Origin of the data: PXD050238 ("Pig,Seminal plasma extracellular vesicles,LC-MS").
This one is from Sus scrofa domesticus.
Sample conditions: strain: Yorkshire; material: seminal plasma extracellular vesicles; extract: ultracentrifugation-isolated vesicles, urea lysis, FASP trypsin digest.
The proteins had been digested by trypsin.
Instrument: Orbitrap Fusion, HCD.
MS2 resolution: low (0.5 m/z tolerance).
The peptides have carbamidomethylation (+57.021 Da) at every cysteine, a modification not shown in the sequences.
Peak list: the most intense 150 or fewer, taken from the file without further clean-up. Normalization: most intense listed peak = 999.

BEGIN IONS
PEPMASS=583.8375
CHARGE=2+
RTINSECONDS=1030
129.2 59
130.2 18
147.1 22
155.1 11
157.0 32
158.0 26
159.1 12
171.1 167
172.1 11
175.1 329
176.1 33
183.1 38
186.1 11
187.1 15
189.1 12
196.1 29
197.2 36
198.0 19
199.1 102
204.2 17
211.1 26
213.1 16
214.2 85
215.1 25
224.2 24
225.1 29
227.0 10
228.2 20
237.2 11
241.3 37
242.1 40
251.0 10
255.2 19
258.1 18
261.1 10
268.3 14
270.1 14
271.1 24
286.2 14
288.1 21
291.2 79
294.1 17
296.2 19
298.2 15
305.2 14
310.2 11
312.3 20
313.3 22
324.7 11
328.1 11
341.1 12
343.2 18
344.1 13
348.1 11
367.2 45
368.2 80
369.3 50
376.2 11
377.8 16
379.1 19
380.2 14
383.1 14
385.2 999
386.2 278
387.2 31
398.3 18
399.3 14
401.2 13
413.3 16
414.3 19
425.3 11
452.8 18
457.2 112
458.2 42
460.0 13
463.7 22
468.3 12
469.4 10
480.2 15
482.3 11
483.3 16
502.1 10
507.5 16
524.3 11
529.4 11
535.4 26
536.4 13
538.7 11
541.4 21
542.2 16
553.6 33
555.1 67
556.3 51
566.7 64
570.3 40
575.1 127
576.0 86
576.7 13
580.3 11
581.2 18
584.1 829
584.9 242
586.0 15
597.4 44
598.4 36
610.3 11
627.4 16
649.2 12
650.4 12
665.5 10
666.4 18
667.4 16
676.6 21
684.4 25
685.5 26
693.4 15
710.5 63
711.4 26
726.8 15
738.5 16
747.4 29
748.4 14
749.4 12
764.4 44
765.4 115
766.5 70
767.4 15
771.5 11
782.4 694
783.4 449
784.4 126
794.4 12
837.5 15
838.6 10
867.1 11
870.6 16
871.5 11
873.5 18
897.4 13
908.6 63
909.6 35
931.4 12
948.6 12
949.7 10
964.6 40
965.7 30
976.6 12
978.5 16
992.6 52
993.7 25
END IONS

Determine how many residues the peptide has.
10 residues.

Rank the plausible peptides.
QLATRPDPLR - near certain, 99%

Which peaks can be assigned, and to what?
| m/z | ion |
|---|---|
| 175.1 | y(1) |
| 214.2 | a(2) |
| 224.2 | b(2)-18 |
| 225.1 | b(2)-17 |
| 242.1 | b(2) |
| 271.1 | y(2)-17 |
| 288.1 | y(2) |
| 313.3 | b(3) |
| 367.2 | y(3)-18 |
| 368.2 | y(3)-17 or y(6)-18^2+ |
| 385.2 | y(3) |
| 570.3 | b(5) |
| 575.1 | prec-18^2+ |
| 597.4 | y(5) |
| 764.4 | b(7)-18 |
| 765.4 | b(7)-17 |
| 766.5 | b(7)-17 isotope |
| 782.4 | b(7) |
| 783.4 | b(7) isotope |
| 992.6 | b(9) |
| 993.7 | b(9) isotope |

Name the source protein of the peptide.
Protein tweety homolog (A0A8D0XR00), residues 197 to 206; number of other genes with the same peptide: 11.